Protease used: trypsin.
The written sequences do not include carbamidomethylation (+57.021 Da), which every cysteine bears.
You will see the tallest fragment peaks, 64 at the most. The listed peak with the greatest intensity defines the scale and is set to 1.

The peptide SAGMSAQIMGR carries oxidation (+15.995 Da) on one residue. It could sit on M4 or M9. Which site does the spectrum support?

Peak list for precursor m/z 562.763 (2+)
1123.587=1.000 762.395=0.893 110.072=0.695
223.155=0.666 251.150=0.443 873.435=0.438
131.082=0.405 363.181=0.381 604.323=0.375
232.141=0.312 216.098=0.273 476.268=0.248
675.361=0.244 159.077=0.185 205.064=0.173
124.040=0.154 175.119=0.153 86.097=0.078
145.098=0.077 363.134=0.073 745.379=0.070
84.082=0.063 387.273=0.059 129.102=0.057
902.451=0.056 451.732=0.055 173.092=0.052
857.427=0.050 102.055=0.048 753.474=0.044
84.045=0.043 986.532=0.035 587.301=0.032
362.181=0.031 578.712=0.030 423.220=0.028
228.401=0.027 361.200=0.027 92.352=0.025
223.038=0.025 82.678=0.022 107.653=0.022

The modification must be on M4, not on M9, to fit y3+ at 363.181, y5+ at 604.323 and y7+ at 762.395. The peptide is SAGM[Oxidation]SAQIMGR; the site is M4.

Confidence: 99%
Peak annotations:
84.045 immonium Q-NH3
86.097 immonium L/I
131.082 a2+
159.077 b2+
175.119 y1+
205.064 int. GM[Oxidation]
216.098 b3+
232.141 y2+
363.134 b4+
363.181 y3+
476.268 y4+
587.301 y5-NH3+
604.323 y5+
675.361 y6+
762.395 y7+
902.451 y9-CH4SO+